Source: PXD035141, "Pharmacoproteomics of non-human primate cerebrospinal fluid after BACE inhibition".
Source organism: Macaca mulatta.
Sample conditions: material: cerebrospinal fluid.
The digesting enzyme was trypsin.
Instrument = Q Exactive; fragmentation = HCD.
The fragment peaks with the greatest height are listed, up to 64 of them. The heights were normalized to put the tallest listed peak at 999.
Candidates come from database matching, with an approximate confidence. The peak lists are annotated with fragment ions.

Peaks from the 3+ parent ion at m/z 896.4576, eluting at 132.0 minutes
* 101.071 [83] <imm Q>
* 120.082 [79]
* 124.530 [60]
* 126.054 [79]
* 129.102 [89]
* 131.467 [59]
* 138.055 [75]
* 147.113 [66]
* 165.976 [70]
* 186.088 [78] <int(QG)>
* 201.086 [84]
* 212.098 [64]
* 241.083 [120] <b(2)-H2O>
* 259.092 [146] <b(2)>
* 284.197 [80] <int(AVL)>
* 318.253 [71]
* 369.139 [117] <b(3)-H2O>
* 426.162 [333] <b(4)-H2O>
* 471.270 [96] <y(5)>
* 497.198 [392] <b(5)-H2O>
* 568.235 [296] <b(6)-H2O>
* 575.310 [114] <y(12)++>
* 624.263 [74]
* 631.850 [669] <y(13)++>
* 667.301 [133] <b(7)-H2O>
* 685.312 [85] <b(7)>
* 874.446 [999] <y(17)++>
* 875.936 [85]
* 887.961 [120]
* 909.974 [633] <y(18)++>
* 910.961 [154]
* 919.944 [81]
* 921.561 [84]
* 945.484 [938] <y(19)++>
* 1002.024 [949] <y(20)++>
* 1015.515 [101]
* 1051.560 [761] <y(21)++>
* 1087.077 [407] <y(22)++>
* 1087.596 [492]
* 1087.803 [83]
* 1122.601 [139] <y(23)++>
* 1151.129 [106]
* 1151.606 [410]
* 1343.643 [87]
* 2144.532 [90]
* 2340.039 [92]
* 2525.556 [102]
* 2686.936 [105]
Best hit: EEQGAAVLAAPSWDLPAAPGREPAAGR
Match confidence: strong
Molecular formula: C117H183N35O38 | Error: +1.7 ppm | Share of listed intensity explained: 71% | Backbone bonds with an ion: 11 of 26 | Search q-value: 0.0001 | Precursor neutral mass: 2686.351 Da | Order not shown by the fragments: Q3-G4, P11-D14, P16-E22, P23-R27